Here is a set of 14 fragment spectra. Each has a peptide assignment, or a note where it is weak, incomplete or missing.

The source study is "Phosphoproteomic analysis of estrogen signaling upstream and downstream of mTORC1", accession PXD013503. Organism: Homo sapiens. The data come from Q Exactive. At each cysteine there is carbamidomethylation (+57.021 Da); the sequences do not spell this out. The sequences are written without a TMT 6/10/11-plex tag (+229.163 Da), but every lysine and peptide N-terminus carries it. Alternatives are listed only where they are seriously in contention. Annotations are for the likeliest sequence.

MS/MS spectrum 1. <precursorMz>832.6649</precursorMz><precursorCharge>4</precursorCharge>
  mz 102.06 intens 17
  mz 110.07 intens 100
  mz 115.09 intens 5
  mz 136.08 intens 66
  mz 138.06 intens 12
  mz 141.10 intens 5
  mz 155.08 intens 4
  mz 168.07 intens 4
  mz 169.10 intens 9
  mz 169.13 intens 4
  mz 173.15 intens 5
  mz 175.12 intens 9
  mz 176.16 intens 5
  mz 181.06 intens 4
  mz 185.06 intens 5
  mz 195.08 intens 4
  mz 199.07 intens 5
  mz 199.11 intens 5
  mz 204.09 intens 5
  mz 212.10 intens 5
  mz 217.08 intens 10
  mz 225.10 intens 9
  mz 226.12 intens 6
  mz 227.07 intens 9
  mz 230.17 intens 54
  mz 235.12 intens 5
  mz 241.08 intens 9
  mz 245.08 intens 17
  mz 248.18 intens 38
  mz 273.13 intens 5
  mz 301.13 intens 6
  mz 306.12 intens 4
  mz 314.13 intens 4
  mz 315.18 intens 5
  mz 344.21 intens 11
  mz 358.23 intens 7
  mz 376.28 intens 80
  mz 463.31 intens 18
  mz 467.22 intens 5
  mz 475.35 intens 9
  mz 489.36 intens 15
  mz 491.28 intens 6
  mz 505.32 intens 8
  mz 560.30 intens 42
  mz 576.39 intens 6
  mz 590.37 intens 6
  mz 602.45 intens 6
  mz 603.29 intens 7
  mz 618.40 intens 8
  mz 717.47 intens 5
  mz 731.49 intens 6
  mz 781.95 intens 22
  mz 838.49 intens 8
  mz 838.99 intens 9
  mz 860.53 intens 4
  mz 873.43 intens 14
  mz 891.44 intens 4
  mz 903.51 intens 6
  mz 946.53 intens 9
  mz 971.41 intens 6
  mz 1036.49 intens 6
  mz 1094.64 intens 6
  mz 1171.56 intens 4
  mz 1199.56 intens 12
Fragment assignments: no ion series assigned
Call: unidentified

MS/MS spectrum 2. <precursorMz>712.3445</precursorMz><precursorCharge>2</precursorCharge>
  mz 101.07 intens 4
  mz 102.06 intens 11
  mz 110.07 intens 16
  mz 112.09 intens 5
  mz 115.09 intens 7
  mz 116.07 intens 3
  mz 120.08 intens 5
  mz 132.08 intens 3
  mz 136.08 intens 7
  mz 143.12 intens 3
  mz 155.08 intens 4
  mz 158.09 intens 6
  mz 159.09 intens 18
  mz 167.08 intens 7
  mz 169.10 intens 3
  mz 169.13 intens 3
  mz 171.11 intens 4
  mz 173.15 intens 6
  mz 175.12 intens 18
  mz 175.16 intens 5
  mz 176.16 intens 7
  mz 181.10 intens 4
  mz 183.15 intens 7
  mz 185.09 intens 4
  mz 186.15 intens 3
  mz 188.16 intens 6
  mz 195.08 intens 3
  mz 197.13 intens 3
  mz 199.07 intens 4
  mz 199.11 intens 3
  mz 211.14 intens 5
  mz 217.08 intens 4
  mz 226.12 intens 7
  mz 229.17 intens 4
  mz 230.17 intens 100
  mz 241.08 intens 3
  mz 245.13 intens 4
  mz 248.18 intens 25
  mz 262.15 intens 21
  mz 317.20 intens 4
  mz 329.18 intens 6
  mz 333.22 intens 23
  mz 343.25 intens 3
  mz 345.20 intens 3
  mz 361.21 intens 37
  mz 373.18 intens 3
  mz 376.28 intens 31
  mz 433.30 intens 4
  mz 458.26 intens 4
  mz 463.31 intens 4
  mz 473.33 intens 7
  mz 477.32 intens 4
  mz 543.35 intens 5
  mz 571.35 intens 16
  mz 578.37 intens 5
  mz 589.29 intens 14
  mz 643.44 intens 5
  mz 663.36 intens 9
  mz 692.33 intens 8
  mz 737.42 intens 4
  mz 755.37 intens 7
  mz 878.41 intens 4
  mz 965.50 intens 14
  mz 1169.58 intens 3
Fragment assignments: {"175.12": "y1", "262.15": "y2", "589.29": "y5", "361.21": "b1", "458.26": "b2", "571.35": "b3", "158.09": "y1-17", "245.13": "y2-17", "373.18": "y3-18", "755.37": "y7-98", "965.50": "y9-98", "737.42": "b5-98", "333.22": "a1", "543.35": "a3", "663.36": "precursor-98^2+", "102.06": "imm E", "112.09": "imm R-17", "230.17": "cleaved tag"}
Call: MPLPS[+79.9663]PTESR, probability 99%

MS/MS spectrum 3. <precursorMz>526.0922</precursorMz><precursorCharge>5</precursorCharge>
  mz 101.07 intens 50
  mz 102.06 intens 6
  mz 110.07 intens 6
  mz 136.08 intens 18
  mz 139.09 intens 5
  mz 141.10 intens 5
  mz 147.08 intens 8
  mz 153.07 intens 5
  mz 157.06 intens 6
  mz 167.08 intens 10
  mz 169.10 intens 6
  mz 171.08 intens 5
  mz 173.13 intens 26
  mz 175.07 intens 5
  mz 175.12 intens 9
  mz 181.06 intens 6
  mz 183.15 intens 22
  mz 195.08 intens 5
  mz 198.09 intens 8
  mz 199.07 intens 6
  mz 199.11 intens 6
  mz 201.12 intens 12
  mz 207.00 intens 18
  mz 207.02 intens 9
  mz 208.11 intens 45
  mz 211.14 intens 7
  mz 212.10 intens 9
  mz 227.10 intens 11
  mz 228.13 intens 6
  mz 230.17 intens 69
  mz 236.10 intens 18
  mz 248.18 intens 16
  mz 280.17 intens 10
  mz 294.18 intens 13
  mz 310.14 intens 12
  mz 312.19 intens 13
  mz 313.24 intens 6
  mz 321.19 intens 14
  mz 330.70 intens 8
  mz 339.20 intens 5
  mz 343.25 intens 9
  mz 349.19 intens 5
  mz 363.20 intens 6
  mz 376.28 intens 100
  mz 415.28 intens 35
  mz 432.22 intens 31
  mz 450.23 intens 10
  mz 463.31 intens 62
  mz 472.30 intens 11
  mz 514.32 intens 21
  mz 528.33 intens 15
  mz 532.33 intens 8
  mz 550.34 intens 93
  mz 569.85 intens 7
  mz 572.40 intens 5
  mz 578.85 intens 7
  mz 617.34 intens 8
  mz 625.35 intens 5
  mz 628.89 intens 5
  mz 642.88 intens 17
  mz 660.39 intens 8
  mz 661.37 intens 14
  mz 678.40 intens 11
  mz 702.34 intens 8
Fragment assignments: {"376.28": "y1", "463.31": "y2", "550.34": "y3", "678.40": "y4", "343.25": "b1", "472.30": "b2", "415.28": "b3^2+", "528.33": "b5^2+", "578.85": "b6^2+", "642.88": "b7^2+", "532.33": "y3-18", "660.39": "y4-18", "661.37": "y4-17", "330.70": "y4-18^2+", "569.85": "b6-18^2+", "294.18": "int(PIT-18)", "312.19": "int(PIT)", "101.07": "imm Q", "102.06": "imm E", "230.17": "cleaved tag"}
Call: LEKPETQSS[+79.9663]PITVQSSK, probability 75% or LEKPETQS[+79.9663]SPITVQSSK, probability 15% or LEKPETQSSPIT[+79.9663]VQSSK, probability 5%

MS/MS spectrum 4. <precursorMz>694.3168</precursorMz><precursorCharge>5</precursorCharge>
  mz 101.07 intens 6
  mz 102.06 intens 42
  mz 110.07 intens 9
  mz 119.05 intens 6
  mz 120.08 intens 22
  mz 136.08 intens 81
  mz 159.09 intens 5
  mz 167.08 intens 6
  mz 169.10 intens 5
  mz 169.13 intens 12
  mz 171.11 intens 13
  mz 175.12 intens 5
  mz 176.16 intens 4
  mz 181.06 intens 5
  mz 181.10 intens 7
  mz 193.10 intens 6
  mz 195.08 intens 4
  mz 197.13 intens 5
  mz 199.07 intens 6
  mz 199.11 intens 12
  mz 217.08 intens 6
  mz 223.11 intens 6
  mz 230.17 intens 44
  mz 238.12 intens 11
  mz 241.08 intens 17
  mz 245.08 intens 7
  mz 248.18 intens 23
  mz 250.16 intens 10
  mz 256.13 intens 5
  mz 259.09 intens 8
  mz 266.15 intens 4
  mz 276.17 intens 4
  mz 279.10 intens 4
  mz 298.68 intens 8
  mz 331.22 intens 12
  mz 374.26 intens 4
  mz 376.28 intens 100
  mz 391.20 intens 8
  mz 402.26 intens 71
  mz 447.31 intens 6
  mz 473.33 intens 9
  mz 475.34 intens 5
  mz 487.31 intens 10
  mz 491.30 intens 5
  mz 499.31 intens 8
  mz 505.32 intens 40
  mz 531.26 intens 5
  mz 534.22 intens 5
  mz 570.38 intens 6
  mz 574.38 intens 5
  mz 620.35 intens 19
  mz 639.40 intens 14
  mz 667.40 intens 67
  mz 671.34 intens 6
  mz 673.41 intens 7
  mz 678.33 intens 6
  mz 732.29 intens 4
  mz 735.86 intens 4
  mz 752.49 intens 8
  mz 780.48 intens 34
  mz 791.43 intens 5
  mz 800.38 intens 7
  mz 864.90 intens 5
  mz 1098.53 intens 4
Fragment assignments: no ion series assigned
Call: no confident match

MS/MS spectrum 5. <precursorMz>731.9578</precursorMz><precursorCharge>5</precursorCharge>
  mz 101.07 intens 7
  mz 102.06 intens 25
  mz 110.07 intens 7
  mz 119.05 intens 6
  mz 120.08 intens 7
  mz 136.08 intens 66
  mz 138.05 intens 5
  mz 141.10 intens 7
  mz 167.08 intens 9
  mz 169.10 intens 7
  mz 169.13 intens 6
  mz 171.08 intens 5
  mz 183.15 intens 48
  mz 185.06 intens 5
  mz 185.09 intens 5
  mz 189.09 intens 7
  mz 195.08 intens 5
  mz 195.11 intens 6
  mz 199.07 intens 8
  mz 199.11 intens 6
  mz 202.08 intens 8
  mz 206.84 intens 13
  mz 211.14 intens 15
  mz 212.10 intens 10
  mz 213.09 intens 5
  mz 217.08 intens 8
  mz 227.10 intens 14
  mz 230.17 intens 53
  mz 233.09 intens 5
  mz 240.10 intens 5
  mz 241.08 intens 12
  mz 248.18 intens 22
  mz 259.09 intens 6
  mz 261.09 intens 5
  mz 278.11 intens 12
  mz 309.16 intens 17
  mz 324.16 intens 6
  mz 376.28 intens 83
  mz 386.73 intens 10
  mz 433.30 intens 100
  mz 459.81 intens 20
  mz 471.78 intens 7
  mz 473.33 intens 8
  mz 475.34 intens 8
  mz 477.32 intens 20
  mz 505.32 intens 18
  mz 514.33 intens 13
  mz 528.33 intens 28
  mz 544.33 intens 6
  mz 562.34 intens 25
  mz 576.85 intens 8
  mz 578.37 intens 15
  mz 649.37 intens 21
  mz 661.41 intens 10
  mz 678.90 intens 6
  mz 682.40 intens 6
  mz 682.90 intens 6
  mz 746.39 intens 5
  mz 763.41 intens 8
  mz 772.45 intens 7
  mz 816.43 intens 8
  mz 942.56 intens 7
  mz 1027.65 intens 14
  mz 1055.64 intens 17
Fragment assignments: no ion series assigned
Call: no reliable match

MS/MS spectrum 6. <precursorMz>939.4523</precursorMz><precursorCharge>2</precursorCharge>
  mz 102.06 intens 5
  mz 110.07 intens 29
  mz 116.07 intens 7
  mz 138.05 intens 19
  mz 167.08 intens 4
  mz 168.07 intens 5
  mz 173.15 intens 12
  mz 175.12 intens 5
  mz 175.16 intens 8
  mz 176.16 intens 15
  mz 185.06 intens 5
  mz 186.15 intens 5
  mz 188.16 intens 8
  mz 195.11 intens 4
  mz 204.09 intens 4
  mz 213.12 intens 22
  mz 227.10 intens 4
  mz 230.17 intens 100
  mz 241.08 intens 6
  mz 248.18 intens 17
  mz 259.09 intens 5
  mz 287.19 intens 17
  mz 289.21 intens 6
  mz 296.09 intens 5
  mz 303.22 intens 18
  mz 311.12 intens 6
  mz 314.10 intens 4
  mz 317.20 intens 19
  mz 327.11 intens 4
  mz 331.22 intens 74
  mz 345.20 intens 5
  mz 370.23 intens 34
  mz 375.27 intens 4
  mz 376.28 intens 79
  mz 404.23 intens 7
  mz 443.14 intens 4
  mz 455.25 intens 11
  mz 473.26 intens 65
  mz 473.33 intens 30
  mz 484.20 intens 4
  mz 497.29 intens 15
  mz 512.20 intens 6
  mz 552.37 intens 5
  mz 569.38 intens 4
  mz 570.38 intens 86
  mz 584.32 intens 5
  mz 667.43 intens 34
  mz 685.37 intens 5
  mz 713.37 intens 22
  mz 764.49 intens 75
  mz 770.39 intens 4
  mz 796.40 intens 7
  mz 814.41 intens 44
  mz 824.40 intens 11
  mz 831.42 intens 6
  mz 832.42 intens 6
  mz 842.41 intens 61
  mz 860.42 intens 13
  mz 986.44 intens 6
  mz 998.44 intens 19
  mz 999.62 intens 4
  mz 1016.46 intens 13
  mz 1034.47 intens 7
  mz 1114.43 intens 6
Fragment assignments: {"376.28": "y1", "473.33": "y2", "570.38": "y3", "667.43": "y4", "764.49": "y5", "317.20": "b1", "404.23": "b2", "1114.43": "b8", "552.37": "y3-18", "473.26": "b3-98", "770.39": "b6-98", "1016.46": "b8-98", "289.21": "a1", "102.06": "imm E", "230.17": "cleaved tag"}
Call: SSS[+79.9663]PEAMDPPPPK, probability 85%

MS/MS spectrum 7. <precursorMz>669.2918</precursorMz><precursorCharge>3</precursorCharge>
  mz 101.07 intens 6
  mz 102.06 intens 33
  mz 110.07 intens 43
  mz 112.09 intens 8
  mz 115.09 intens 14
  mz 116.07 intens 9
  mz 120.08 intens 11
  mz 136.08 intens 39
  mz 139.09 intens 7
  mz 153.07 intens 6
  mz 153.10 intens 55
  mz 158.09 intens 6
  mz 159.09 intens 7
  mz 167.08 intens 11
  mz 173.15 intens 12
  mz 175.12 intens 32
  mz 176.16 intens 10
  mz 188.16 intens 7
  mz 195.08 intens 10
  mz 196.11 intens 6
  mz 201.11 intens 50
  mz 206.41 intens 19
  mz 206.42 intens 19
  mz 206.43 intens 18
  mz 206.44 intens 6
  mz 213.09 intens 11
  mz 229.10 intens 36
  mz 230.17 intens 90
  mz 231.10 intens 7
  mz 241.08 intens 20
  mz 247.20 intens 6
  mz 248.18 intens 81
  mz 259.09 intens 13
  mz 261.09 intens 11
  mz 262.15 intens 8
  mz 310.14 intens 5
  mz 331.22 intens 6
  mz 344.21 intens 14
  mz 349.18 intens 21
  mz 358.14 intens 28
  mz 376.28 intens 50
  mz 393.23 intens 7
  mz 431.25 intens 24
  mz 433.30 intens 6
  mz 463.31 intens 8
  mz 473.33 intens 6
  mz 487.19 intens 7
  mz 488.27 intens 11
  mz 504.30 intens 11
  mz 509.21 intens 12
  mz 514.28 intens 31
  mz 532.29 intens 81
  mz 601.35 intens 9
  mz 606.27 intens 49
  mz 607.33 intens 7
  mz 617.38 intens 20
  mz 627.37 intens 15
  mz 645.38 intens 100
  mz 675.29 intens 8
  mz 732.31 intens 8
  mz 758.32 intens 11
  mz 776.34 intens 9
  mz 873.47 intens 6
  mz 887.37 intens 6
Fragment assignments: no ion series assigned
Call: no confident match

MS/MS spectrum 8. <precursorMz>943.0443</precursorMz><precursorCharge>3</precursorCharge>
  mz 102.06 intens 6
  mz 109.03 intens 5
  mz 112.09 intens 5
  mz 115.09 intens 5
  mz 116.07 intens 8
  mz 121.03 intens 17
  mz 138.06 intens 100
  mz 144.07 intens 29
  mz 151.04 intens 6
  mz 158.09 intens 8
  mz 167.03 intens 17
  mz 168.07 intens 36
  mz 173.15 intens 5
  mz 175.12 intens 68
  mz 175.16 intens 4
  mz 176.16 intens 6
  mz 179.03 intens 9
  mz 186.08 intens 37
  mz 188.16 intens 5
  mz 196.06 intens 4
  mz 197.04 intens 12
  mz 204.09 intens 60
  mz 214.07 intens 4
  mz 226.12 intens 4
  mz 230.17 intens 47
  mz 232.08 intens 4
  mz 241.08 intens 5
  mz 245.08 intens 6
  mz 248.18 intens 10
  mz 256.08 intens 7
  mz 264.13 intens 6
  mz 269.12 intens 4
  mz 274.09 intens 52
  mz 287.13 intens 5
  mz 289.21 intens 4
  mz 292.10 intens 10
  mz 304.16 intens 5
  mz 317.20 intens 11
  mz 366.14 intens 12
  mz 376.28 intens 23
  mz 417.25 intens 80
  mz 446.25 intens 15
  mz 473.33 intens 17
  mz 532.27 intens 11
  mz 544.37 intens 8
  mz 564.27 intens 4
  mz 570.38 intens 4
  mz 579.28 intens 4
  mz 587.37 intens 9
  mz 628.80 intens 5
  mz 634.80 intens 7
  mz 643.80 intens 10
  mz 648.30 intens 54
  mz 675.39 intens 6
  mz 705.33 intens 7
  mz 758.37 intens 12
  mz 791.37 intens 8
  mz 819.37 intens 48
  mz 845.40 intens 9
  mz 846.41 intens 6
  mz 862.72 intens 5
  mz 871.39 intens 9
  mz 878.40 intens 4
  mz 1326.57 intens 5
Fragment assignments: no ion series assigned
Call: unassigned

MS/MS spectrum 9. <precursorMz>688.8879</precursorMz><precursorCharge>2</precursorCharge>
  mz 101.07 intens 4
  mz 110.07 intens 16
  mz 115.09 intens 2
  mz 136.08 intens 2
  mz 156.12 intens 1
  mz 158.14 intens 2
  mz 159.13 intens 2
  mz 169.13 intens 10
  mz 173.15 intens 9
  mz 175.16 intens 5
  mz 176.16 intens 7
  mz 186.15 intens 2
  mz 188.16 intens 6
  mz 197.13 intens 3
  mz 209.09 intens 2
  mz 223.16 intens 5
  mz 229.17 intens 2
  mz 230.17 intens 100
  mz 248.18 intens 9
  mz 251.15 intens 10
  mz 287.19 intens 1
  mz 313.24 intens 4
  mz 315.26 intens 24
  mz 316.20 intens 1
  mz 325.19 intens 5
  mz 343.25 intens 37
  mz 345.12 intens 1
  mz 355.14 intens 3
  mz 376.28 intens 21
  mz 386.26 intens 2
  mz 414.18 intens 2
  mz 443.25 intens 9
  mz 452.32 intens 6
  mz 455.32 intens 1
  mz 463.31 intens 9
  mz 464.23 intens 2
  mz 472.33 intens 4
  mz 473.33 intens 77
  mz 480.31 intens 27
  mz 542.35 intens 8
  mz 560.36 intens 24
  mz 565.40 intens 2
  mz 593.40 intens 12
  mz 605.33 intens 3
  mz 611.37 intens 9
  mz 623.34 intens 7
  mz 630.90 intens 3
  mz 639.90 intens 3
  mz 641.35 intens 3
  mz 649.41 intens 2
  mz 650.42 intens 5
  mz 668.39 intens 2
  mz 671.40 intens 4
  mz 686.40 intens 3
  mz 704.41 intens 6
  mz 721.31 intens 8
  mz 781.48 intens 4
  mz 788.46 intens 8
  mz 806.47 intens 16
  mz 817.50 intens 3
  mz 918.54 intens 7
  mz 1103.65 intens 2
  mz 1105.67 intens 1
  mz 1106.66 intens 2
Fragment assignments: {"376.28": "y1", "473.33": "y2", "560.36": "y3", "343.25": "b1", "480.31": "b2", "593.40": "b3", "650.42": "b4", "455.32": "y2-18", "542.35": "y3-18", "686.40": "y5-98", "806.47": "b6-98", "315.26": "a1", "452.32": "a2", "565.40": "a3", "639.90": "precursor-98^2+", "223.16": "int(HL-28)", "251.15": "int(HL)", "110.07": "imm H", "230.17": "cleaved tag"}
Call: IHLGS[+79.9663]SPK, probability 65% or IHLGSS[+79.9663]PK, probability 30%

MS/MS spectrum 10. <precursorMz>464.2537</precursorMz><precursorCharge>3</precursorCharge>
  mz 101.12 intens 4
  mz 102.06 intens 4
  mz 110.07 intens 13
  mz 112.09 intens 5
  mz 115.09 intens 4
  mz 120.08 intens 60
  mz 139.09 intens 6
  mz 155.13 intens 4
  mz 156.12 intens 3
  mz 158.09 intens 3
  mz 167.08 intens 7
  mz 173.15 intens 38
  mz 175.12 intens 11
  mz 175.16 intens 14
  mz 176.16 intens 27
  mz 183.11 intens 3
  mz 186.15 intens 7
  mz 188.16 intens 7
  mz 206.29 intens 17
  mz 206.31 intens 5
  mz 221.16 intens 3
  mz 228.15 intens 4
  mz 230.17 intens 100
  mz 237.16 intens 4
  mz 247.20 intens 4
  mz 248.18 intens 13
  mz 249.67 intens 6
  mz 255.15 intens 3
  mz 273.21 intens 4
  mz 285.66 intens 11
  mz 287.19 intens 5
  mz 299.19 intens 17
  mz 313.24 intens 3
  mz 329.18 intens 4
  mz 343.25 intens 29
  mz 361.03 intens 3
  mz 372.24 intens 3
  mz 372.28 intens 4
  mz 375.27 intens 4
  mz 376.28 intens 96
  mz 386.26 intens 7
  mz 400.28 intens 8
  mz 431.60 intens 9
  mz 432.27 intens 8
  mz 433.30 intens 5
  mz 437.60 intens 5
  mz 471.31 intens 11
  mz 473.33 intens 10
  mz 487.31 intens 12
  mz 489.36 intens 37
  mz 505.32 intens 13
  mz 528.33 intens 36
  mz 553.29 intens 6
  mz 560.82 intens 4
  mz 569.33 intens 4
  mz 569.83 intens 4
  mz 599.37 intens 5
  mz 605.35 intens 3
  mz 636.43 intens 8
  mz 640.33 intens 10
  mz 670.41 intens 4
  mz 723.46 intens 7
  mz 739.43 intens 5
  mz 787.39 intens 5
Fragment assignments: {"376.28": "y1", "489.36": "y2", "636.43": "y3", "723.46": "y4", "228.15": "b2-98^2+", "285.66": "b3-98^2+", "329.18": "b4-98^2+", "640.33": "a3", "431.60": "precursor-98^3+", "112.09": "imm R-17", "120.08": "imm F", "230.17": "cleaved tag"}
Call: S[+79.9663]RDSFLK, probability 99%

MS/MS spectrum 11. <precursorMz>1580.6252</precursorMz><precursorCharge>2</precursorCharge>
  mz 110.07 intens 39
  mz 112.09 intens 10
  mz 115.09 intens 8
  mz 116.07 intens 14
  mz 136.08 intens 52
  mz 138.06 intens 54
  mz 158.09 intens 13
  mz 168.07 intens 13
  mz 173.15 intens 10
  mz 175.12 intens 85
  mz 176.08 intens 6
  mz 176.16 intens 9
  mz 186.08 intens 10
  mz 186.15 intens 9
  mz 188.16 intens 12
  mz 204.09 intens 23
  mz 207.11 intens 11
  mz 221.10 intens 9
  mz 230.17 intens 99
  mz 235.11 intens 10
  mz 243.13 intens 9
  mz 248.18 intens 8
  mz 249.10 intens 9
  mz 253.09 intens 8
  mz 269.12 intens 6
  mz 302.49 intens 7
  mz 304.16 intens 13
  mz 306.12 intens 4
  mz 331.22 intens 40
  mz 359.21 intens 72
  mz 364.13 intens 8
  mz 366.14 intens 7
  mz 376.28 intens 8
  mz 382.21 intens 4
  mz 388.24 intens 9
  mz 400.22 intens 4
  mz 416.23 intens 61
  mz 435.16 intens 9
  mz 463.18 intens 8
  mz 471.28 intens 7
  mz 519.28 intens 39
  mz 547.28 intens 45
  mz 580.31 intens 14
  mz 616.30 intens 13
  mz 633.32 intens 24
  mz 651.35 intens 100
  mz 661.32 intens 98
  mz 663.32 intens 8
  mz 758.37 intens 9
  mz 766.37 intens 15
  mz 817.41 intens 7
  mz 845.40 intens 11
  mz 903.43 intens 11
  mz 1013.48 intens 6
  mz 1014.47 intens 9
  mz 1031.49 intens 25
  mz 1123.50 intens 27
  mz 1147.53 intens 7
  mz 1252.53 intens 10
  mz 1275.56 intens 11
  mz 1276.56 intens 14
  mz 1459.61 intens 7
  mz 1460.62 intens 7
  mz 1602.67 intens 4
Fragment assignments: no ion series assigned
Call: unknown

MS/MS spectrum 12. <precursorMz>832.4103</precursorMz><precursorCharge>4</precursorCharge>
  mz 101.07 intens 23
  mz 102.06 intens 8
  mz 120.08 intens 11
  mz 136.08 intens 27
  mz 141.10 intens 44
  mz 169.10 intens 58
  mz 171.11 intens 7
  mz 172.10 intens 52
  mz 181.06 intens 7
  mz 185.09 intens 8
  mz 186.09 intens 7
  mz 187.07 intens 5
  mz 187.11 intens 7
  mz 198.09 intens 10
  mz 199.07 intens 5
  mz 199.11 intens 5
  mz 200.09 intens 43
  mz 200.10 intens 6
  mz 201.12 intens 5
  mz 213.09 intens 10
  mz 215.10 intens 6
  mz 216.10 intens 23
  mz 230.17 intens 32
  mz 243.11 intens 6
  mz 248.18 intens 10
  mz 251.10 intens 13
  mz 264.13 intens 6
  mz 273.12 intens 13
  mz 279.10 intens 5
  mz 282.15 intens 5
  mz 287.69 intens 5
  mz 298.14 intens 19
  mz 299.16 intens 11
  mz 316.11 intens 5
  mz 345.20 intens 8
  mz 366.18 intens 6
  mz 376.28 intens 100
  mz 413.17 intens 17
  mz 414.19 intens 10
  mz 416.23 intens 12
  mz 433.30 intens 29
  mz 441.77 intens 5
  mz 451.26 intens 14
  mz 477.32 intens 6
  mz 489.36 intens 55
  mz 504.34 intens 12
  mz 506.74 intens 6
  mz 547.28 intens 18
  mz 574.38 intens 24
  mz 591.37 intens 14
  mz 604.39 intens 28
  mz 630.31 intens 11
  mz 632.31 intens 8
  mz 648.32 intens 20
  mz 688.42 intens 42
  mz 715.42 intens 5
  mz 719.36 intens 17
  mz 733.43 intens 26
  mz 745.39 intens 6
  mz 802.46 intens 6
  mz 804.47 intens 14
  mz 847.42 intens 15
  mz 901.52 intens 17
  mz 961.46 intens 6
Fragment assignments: no ion series assigned
Call: unidentified

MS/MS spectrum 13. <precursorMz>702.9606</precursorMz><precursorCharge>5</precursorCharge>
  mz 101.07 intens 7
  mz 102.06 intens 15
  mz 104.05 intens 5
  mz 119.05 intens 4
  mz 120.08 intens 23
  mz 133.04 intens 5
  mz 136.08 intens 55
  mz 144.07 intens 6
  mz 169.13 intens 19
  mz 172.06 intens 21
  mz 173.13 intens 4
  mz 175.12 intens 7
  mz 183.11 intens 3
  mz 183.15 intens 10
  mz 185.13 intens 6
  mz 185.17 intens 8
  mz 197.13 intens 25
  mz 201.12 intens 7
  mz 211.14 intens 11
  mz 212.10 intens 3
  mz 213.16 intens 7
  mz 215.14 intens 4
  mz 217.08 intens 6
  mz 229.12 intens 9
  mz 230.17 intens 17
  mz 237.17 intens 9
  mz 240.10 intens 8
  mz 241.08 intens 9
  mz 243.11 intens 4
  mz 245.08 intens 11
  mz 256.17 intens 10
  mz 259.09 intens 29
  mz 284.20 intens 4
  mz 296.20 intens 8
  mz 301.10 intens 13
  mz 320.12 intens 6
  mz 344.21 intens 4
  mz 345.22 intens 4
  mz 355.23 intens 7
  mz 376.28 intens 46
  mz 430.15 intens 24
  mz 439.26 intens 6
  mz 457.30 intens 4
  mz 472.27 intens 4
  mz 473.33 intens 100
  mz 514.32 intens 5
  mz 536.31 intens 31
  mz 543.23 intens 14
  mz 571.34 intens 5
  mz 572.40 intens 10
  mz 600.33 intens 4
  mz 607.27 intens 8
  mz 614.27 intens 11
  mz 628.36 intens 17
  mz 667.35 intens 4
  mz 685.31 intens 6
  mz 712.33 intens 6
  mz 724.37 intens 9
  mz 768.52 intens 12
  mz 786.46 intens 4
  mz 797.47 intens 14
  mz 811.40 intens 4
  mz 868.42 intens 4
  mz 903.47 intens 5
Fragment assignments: no ion series assigned
Call: no peptide assigned

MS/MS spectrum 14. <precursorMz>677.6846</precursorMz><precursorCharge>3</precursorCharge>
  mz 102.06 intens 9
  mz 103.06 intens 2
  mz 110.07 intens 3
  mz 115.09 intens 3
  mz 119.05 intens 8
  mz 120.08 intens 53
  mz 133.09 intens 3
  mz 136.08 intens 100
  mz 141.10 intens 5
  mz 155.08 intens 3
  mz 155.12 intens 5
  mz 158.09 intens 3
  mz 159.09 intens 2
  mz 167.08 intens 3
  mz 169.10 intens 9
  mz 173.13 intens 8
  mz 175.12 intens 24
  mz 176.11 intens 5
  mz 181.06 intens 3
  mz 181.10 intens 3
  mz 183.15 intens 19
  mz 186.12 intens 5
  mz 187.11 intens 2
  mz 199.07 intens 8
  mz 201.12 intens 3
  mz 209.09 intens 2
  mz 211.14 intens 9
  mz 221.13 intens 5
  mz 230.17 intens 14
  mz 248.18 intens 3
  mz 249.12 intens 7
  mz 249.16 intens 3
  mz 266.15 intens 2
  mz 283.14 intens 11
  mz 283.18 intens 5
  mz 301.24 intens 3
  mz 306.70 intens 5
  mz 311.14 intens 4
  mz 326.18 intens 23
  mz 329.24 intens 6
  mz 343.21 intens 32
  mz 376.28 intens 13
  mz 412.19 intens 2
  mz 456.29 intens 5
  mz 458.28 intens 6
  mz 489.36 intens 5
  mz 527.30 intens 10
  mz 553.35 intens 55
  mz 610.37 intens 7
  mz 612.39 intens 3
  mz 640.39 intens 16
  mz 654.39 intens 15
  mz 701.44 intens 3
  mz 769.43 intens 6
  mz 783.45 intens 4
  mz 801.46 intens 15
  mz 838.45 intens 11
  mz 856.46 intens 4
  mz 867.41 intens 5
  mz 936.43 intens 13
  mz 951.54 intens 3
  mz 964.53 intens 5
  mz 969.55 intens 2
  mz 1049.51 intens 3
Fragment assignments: {"175.12": "y1", "343.21": "y3", "456.29": "y4", "553.35": "y5", "654.39": "y6", "801.46": "y7", "964.53": "y8", "329.24": "b1", "458.28": "b2", "867.41": "b5", "158.09": "y1-17", "326.18": "y3-17", "783.45": "y7-18", "527.30": "b3-98", "640.39": "b4-98", "769.43": "b5-98", "856.46": "b6-98", "936.43": "b6-18", "969.55": "b7-98", "1049.51": "b7-18", "301.24": "a1", "141.10": "int(PA-28)", "169.10": "int(PA)", "173.13": "int(SL-28)", "183.15": "int(PI-28)", "201.12": "int(SL)", "211.14": "int(PI)", "221.13": "int(FT-28)", "249.12": "int(FT)", "283.14": "int(YF-28)", "311.14": "int(YF)", "412.19": "int(YFT)", "102.06": "imm E", "120.08": "imm F", "136.08": "imm Y", "230.17": "cleaved tag"}
Call: VES[+79.9663]LESLYFTPIPAR, probability 99%